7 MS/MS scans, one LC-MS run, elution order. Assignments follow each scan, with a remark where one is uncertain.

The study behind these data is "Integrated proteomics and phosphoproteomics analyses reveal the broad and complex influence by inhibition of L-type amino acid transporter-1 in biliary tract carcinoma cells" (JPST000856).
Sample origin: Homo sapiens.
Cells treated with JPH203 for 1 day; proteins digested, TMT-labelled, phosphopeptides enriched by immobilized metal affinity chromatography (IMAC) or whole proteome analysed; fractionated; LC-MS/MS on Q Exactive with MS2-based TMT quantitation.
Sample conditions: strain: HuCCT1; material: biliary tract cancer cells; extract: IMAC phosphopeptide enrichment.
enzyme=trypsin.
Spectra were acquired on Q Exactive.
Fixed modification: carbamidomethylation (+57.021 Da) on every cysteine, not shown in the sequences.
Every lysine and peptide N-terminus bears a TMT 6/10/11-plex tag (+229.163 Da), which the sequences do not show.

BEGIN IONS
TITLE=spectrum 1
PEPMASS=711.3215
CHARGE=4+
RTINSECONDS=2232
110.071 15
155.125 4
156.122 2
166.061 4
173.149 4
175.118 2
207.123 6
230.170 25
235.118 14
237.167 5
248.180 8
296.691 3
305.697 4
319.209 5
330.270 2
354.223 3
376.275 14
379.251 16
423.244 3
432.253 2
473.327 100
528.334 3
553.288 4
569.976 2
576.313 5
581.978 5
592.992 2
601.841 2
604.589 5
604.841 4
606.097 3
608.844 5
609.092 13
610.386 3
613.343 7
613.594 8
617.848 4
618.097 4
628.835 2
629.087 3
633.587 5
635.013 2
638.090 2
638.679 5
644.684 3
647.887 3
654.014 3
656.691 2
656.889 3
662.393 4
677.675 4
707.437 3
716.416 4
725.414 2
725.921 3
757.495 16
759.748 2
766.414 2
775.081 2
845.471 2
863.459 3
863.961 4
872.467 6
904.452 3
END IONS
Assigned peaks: y1 at 376.275 | y2 at 473.327 | y2(2+) at 237.167 | y3 at 610.386 | y3(2+) at 305.697 | y4 at 707.437 | y4(2+) at 354.223 | y6-98(2+) at 432.253 | b3-98 at 757.495 | b3-98(2+) at 379.251 | b8-98(2+) at 656.889 | b9-98(2+) at 725.414 | int(PH-28) at 207.123 | int(PH) at 235.118 | H immonium at 110.071 | cleaved tag at 230.170 | b9-98(2+) 13C at 725.921
Peptide call: SKT[+79.9663]PSRQSHS[+79.9663]S[+79.9663]SS[+79.9663]PHPK, 40% / SKT[+79.9663]PSRQSHS[+79.9663]SS[+79.9663]S[+79.9663]PHPK, 10% / SKT[+79.9663]PSRQSHSS[+79.9663]S[+79.9663]S[+79.9663]PHPK, 10% / SKT[+79.9663]PSRQSHS[+79.9663]S[+79.9663]S[+79.9663]SPHPK, 10%
Positional isomers that this scan does not fully resolve.

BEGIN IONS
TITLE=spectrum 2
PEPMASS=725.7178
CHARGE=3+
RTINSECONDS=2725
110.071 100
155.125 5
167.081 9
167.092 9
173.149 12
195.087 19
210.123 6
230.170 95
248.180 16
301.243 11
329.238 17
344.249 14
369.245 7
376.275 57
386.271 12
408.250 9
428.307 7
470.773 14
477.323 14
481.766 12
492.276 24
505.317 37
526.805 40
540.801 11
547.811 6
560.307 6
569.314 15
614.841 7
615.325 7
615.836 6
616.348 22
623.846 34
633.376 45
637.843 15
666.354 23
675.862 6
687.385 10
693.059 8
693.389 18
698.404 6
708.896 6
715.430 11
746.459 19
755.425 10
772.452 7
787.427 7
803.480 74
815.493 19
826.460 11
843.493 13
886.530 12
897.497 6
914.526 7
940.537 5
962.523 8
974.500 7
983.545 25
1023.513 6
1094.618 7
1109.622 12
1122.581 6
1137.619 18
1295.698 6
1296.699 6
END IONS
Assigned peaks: y1 at 376.275 | y2 at 505.317 | y3 at 633.376 | y4 at 746.459 | y5 at 803.480 | y6 at 940.537 | y6(2+) at 470.773 | y8 at 1094.618 | y8(2+) at 547.811 | b1 at 386.271 | b3 at 666.354 | y3-17 at 616.348 | b8-98 at 983.545 | b8-98(2+) at 492.276 | b9-98(2+) at 540.801 | b10-98 at 1137.619 | b10-98(2+) at 569.314 | b11-98(2+) at 637.843 | prec-98(3+) at 693.059 | int(GH-28) at 167.092 | int(GH) at 195.087 | H immonium at 110.071 | cleaved tag at 230.170 | prec-98(3+) 13C at 693.389
Peptide call: RVT[+79.9663]Q[+0.9840]GAASPGHGIQEK, 90%

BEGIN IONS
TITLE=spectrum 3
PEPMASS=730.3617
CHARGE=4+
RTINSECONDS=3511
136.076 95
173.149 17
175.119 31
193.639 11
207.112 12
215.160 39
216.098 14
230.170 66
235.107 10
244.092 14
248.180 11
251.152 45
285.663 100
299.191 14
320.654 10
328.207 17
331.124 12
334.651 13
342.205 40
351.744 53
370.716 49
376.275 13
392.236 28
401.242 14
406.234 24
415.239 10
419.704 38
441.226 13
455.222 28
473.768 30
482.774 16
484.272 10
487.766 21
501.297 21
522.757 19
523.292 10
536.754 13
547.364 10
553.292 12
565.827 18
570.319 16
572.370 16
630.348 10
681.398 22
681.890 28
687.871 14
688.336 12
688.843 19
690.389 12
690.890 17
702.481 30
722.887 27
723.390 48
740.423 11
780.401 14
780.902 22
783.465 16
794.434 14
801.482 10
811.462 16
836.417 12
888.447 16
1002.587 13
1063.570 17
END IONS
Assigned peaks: y1 at 175.119 | y4 at 702.481 | y4(2+) at 351.744 | y7 at 1002.587 | y8(2+) at 565.827 | y9(2+) at 630.348 | y11(2+) at 722.887 | y12(2+) at 780.401 | b1(2+) at 193.639 | b2 at 501.297 | b2(2+) at 251.152 | b3(2+) at 334.651 | b5(2+) at 419.704 | b6(2+) at 455.222 | b7(2+) at 536.754 | y3-17 at 572.370 | b2-17 at 484.272 | b3-98 at 570.319 | b3-98(2+) at 285.663 | b4-98(2+) at 342.205 | b5-98 at 740.423 | b5-98(2+) at 370.716 | b6-98 at 811.462 | b6-98(2+) at 406.234 | b7-98(2+) at 487.766 | b11-98(2+) at 688.336 | int(AY-28) at 207.112 | int(SQ) at 216.098 | int(AY) at 235.107 | int(QD) at 244.092 | int(SQD) at 331.124 | Y immonium at 136.076 | cleaved tag at 230.170 | b11-98(2+) 13C at 688.843 | y11(2+) 13C at 723.390 | y12(2+) 13C at 780.902
Peptide call: RDS[+79.9663]LGAYASQDANEQGQDLGKR with an M+1 precursor, 98%

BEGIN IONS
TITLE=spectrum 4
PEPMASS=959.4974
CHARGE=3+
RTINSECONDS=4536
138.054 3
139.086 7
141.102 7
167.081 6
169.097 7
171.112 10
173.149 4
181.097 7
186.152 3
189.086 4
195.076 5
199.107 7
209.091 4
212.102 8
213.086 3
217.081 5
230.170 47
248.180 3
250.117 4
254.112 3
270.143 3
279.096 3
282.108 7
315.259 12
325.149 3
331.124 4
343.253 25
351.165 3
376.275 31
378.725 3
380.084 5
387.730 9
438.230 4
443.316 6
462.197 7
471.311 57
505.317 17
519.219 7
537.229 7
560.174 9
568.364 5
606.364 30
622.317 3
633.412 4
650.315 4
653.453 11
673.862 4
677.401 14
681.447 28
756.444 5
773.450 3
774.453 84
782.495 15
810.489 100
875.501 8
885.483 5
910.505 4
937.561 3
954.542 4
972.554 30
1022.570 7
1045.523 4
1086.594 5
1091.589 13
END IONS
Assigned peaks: y1 at 376.275 | y2 at 505.317 | y3 at 606.364 | y4 at 677.401 | y13(2+) at 673.862 | b1 at 343.253 | a1 at 315.259 | cleaved tag at 230.170
Peptide call: LRSSLIFSTS[+79.9663]QAEGAAGAAAATEK with an M+1 precursor, 25% / LRSSLIFS[+79.9663]TSQAEGAAGAAAATEK with an M+1 precursor, 20% / LRSSLIFST[+79.9663]SQAEGAAGAAAATEK with an M+1 precursor, 15%
Positional isomers that this scan does not fully resolve.

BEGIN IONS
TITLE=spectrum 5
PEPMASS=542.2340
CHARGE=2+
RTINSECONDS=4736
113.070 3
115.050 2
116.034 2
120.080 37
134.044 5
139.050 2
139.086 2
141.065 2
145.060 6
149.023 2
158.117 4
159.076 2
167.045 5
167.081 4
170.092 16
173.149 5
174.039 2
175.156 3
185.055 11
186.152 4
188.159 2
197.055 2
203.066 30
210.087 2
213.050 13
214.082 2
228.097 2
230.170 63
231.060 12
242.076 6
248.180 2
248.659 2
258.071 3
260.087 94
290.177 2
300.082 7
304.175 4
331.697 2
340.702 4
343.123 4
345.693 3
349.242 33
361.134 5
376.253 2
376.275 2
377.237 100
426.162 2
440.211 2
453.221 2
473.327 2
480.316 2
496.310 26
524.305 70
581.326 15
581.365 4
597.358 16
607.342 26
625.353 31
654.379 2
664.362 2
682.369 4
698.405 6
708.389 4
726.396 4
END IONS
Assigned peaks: y1 at 134.044 | b1 at 377.237 | b2 at 524.305 | b3 at 625.353 | b4 at 726.396 | y1-18 at 116.034 | y2-98 at 203.066 | y3-98 at 260.087 | y4-98 at 361.134 | b3-18 at 607.342 | b4-18 at 708.389 | a1 at 349.242 | a2 at 496.310 | a3 at 597.358 | a4 at 698.405 | int(TG-18) at 141.065 | int(TG) at 159.076 | F immonium at 120.080 | cleaved tag at 230.170
Peptide call: FFTTGS[+79.9663]D, 98%

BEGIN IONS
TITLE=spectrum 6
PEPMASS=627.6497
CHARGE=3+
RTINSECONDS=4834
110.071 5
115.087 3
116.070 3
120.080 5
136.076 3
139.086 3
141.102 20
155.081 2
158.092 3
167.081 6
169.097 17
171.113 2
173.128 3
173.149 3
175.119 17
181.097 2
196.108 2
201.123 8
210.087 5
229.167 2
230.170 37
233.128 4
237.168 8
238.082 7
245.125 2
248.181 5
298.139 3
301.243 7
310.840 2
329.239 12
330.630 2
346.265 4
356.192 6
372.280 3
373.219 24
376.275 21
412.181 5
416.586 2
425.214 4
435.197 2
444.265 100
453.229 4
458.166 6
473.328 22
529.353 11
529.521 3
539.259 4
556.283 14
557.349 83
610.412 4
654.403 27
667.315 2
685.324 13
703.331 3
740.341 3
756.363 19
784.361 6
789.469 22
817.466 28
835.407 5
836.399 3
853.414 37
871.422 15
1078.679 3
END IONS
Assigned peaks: y1 at 175.119 | y3 at 373.219 | b1 at 329.239 | b2 at 444.265 | b3 at 557.349 | b4 at 654.403 | b5 at 817.466 | y1-17 at 158.092 | y3-17 at 356.192 | y5-98 at 556.283 | y6-98 at 685.324 | y7-98 at 756.363 | y8-98 at 853.414 | a1 at 301.243 | a3 at 529.353 | a5 at 789.469 | int(PA-28) at 141.102 | int(PA) at 169.097 | int(PAE) at 298.139 | int(PAEN) at 412.181 | Y immonium at 136.076 | cleaved tag at 230.170
Peptide call: VDLPYIPAENS[+79.9663]PTR, 99%

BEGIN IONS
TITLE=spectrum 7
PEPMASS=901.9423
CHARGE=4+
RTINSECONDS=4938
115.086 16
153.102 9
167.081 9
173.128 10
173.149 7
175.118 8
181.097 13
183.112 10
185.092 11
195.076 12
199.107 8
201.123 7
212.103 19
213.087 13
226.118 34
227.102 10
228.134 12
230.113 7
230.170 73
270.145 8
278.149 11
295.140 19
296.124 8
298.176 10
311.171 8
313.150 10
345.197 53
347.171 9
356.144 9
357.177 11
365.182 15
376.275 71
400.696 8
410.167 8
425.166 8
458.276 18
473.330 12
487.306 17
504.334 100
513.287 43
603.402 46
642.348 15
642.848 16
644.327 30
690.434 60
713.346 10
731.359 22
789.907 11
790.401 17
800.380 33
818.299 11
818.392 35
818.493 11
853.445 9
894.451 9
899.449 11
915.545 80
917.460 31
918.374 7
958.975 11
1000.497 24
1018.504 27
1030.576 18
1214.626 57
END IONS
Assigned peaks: y1 at 376.275 | y2 at 504.334 | y3 at 603.402 | y4 at 690.434 | y5 at 818.493 | y6 at 915.545 | y6(2+) at 458.276 | y7 at 1030.576 | b1 at 345.197 | b3 at 513.287 | b4 at 644.327 | y2-17 at 487.306 | b5-98 at 713.346 | int(SP-18) at 167.081 | int(VT-28) at 173.128 | int(PT-18) at 181.097 | int(VT-18) at 183.112 | int(SP) at 185.092 | int(PT) at 199.107 | int(VT) at 201.123 | int(QT-18) at 212.103 | int(DP) at 213.087 | int(PQ) at 226.118 | int(PE) at 227.102 | int(VQ) at 228.134 | int(QT) at 230.113 | int(PQS-18) at 295.140 | int(PQS) at 313.150 | int(PEE) at 356.144 | int(EVQ) at 357.177 | cleaved tag at 230.170
Peptide call: DPAMS[+79.9663]S[+79.9663]VTLTP[+15.9949]PTSPEEVQTVDPQSVQK with an M+2 precursor, 20% / DPAMS[+79.9663]S[+79.9663]VTLTPPTSP[+15.9949]EEVQTVDPQSVQK with an M+2 precursor, 20% / DPAMS[+79.9663]S[+79.9663]VTLTPP[+15.9949]TSPEEVQTVDPQSVQK with an M+2 precursor, 20% / DPAM[+15.9949]S[+79.9663]SVTLT[+79.9663]PPTSPEEVQTVDPQSVQK with an M+2 precursor, 5%
Positional isomers that this scan does not fully resolve.